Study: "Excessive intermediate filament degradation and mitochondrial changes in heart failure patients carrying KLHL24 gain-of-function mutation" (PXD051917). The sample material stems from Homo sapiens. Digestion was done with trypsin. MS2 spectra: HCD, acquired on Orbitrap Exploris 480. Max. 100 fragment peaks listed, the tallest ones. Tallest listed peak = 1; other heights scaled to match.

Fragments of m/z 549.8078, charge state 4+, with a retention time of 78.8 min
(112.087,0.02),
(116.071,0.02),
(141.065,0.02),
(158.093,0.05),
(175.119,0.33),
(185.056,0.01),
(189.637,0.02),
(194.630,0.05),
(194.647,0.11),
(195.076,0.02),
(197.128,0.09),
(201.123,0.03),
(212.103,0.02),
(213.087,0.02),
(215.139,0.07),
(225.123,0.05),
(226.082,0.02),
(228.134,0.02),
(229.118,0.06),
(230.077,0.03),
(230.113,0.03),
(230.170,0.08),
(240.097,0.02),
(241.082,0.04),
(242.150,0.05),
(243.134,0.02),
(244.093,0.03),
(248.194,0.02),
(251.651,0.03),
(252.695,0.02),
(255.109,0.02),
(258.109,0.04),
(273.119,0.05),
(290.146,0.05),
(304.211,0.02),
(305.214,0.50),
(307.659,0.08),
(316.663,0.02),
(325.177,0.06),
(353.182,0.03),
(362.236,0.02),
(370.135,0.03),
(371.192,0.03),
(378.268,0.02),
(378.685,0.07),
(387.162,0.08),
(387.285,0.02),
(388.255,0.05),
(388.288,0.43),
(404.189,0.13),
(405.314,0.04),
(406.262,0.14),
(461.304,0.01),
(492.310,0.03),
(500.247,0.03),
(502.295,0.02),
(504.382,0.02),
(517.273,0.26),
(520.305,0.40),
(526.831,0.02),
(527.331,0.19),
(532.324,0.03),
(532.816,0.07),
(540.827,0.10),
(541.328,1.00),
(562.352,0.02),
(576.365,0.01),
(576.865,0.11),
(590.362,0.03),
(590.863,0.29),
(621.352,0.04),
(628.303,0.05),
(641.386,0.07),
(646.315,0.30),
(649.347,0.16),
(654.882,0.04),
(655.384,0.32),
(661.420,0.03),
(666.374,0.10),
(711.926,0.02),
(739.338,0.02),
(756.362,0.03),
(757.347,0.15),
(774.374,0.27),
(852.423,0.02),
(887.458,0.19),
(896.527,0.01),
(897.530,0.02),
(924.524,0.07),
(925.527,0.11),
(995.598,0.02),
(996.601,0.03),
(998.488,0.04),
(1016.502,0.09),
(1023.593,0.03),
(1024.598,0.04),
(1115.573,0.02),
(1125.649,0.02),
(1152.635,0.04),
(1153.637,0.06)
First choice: [+304.2071]-TNEK[+304.2071]VELQELNDR
Certainty: 99%
Not ruled out: none
Calculated monoisotopic mass: 2195.2043 Da | Cleavages seen: 12 of 12 | Observed mass: 2195.202 Da | Residues the ladder does not order: none
What each peak is: 112.087 -> Imm-R-NH3, 158.093 -> y1-NH3, 175.119 -> y1, 201.123 -> VE-CO internal, 215.139 -> EL-CO internal, 225.123 -> EL-H2O internal, 226.082 -> NE-H2O internal, 228.134 -> LN internal, 229.118 -> VE internal, 230.077 -> ND internal, 230.113 -> QE-CO internal, 240.097 -> QE-H2O internal, 242.150 -> LQ internal, 243.134 -> EL internal, 244.093 -> NE internal, 258.109 -> QE internal, 273.119 -> y2-NH3, 290.146 -> y2, 305.214 -> tag ion, 353.182 -> ELQ-H2O internal, 371.192 -> ELQ internal, 378.268 -> a1, 378.685 -> y6-H2O^2, 387.162 -> y3-NH3, 404.189 -> y3, 406.262 -> b1, 492.310 -> a2, 500.247 -> y4-NH3, 502.295 -> b2-H2O, 517.273 -> y4, 520.305 -> b2, 532.324 -> b4-H2O^2, 532.816 -> b4-NH3^2, 541.328 -> b4^2, 562.352 -> EK[+304.2071] internal, 590.863 -> b5^2, 621.352 -> a3, 628.303 -> y5-H2O, 646.315 -> y5, 649.347 -> b3, 655.384 -> b6^2, 661.420 -> EK[+304.2071]V internal, 711.926 -> b7^2, 756.362 -> y6-H2O, 757.347 -> y6-NH3, 774.374 -> y6, 887.458 -> y7, 998.488 -> y8-H2O, 1016.502 -> y8, 1115.573 -> y9